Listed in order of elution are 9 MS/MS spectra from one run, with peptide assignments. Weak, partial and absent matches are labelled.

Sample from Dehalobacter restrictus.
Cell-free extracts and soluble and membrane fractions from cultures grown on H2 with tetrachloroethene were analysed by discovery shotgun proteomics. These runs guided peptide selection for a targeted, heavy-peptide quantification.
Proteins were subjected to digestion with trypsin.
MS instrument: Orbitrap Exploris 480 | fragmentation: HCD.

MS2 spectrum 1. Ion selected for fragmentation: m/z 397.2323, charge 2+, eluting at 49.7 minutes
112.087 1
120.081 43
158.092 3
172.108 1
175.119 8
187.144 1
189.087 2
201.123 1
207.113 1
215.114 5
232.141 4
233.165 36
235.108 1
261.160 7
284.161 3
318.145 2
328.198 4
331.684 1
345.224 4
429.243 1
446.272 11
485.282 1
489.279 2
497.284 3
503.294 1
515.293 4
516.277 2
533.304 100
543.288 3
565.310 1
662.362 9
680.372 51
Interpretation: IFSTLGR (prob. 98%)
Mass error: +0.8 ppm
Ion assignments: 175.119 is y1+; 232.141 is y2+; 345.224 is y3+; 446.272 is y4+; 533.304 is y5+; 680.372 is y6+; 261.160 is b2+; 158.092 is y1-NH3+; 215.114 is y2-NH3+; 328.198 is y3-NH3+; 429.243 is y4-NH3+; 515.293 is y5-H2O+; 516.277 is y5-NH3+; 662.362 is y6-H2O+; 331.684 is y6-H2O++; 233.165 is a2+; 189.087 is internal-ST; 207.113 is internal-FS-CO; 235.108 is internal-FS; 112.087 is Imm-R-NH3; 120.081 is Imm-F

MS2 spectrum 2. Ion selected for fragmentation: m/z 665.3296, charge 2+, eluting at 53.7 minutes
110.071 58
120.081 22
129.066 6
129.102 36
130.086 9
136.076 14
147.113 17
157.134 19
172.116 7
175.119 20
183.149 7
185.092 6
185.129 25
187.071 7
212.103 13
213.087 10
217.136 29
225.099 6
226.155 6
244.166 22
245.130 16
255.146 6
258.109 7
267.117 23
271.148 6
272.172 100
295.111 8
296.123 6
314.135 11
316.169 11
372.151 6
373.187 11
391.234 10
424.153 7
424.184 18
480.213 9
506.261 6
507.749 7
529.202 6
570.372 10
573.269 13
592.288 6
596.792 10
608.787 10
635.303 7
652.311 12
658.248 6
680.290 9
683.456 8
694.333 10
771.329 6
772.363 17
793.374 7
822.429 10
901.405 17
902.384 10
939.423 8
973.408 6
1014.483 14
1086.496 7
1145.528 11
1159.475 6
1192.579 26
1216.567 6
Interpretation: unknown

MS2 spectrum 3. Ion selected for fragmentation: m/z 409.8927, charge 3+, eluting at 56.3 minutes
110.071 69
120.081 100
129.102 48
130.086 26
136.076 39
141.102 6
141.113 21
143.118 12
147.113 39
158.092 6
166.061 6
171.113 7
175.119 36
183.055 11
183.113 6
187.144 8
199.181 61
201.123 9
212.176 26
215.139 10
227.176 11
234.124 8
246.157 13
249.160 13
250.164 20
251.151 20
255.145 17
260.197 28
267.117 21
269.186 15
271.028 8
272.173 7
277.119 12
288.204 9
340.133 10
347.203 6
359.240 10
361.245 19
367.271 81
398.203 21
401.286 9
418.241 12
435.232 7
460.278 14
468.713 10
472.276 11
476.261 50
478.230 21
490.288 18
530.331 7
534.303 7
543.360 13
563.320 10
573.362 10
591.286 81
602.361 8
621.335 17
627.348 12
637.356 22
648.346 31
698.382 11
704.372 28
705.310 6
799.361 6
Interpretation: KYEGIFETLK (prob. 98%)
Mass error: +1.3 ppm | Protein's organism: Dehalobacter restrictus
Ion assignments: 147.113 is y1+; 260.197 is y2+; 361.245 is y3+; 490.288 is y4+; 637.356 is y5+; 478.230 is b4+; 129.102 is y1-H2O+; 130.086 is y1-NH3+; 472.276 is y4-H2O+; 120.081 is Imm-F; 136.076 is Imm-Y

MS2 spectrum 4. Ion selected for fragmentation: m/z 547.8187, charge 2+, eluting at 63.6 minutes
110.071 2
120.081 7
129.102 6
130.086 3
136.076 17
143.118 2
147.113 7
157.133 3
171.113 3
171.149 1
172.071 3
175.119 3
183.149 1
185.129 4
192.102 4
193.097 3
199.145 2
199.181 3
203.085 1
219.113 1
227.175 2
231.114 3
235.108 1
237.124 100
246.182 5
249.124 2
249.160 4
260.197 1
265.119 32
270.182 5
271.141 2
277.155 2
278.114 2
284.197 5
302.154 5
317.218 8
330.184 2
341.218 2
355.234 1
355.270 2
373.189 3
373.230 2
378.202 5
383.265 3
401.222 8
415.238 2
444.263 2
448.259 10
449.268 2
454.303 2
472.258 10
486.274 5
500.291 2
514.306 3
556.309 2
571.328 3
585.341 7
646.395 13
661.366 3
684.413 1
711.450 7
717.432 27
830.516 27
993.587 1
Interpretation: TYLAVVMAVK (prob. 99%)
Mass error: +2.1 ppm | Protein's organism: Dehalobacter restrictus
Ion assignments: 147.113 is y1+; 246.182 is y2+; 317.218 is y3+; 448.259 is y4+; 646.395 is y6+; 717.432 is y7+; 830.516 is y8+; 993.587 is y9+; 265.119 is b2+; 378.202 is b3+; 129.102 is y1-H2O+; 130.086 is y1-NH3+; 237.124 is a2+; 143.118 is internal-AV-CO; 157.133 is internal-LA-CO; 171.113 is internal-AV; 171.149 is internal-VV-CO; 185.129 is internal-LA; 199.145 is internal-VV; 203.085 is internal-MA; 231.114 is internal-VM; 249.160 is internal-YL-CO; 270.182 is internal-AVV; 277.155 is internal-YL; 284.197 is internal-LAV; 302.154 is internal-VMA; 330.184 is internal-VVM; 383.265 is internal-LAVV; 401.222 is internal-AVVM; 136.076 is Imm-Y

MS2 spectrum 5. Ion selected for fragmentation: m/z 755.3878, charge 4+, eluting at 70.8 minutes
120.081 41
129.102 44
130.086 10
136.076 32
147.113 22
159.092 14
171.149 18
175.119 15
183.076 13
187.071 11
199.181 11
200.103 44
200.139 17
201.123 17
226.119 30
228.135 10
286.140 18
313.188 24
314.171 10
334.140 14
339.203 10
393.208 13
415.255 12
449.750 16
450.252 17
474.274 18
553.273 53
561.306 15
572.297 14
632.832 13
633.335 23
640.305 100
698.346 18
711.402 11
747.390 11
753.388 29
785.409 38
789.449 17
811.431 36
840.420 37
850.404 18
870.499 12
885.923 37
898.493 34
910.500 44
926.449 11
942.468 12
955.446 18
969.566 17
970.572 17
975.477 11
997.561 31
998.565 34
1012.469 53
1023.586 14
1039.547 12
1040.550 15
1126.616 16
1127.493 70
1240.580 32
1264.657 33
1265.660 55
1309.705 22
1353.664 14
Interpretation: AAGGNAEHLILVHGEDDAIQAFSSLVQQK (prob. 60%)
Ion assignments: 147.113 is y1+; 789.449 is y7+; 200.103 is b3+; 850.404 is b17++; 885.923 is b18++; 942.468 is b19++; 129.102 is y1-H2O+; 130.086 is y1-NH3+; 633.335 is b13-H2O++; 120.081 is Imm-F
Probable second peptide in the scan: MDGVNSYYMDINNWSPVMK, 3+, precursor 755.33. Ions: 474.274 is y4+; 561.306 is y5+; 747.390 is y6+; 975.477 is y8+

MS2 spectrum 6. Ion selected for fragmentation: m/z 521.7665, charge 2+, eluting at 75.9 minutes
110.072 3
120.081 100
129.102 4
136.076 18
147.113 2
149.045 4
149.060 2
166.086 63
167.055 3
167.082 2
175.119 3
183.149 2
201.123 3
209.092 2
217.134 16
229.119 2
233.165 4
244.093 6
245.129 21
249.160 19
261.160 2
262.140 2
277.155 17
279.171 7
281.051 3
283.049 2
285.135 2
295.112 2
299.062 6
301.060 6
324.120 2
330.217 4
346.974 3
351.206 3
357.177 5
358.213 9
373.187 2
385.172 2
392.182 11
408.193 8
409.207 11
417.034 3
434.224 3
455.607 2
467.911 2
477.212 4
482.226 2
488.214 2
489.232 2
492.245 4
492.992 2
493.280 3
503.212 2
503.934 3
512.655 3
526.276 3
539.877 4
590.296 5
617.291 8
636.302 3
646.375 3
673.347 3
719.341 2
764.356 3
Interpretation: YLDQPFIF (prob. 60%)
Ion assignments: 166.086 is y1+; 279.171 is y2+; 277.155 is b2+; 392.182 is b3+; 617.291 is b5+; 764.356 is b6+; 261.160 is y2-H2O+; 503.212 is b4-NH3+; 249.160 is a2+; 201.123 is internal-LD-CO; 217.134 is internal-PF-CO; 229.119 is internal-LD; 244.093 is internal-DQ; 245.129 is internal-PF; 357.177 is internal-LDQ; 358.213 is internal-PFI; 373.187 is internal-QPF; 488.214 is internal-DQPF; 120.081 is Imm-F; 136.076 is Imm-Y

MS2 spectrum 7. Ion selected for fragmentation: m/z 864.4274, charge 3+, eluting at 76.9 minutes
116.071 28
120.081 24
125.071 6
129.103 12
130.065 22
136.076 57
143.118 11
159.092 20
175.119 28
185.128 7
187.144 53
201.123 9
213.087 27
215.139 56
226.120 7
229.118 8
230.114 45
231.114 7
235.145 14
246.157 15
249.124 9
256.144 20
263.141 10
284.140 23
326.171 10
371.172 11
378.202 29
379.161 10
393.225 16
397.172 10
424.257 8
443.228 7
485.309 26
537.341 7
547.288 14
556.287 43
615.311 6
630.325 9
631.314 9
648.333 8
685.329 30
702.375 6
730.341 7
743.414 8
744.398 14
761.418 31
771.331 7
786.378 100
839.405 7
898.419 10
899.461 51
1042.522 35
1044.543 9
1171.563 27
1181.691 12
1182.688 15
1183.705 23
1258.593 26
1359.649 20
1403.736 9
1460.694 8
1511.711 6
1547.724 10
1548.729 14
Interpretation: no reliable match

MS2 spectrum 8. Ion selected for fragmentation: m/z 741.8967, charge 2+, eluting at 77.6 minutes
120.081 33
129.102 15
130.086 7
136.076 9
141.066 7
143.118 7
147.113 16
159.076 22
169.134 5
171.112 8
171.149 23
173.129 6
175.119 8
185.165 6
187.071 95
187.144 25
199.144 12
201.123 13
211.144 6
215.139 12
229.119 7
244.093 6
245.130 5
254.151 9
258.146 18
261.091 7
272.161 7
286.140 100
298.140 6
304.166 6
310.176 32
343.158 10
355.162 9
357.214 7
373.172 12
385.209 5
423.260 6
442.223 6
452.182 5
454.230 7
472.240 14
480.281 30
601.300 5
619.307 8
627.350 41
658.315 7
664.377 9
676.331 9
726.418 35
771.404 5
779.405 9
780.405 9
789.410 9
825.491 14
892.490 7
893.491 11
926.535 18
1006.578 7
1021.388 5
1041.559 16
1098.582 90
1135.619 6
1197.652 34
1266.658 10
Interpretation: no peptide assigned

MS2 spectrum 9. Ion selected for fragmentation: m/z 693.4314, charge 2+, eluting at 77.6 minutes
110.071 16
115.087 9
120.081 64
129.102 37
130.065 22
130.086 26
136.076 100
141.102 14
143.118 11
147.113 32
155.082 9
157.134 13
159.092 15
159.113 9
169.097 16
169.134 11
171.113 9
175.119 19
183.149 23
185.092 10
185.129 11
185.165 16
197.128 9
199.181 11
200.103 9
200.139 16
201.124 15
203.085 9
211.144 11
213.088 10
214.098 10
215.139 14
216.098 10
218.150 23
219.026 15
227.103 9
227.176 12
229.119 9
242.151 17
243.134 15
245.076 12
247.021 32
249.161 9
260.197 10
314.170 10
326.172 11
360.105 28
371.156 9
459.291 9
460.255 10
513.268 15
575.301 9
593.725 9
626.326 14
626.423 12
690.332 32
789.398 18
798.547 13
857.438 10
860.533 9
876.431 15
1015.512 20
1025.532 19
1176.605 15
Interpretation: QAFLQLLIAQLK (prob. 70%)
Ion assignments: 147.113 is y1+; 260.197 is y2+; 459.291 is y4+; 798.547 is y7+; 200.103 is b2+; 460.255 is b4+; 129.102 is y1-H2O+; 130.086 is y1-NH3+; 120.081 is Imm-F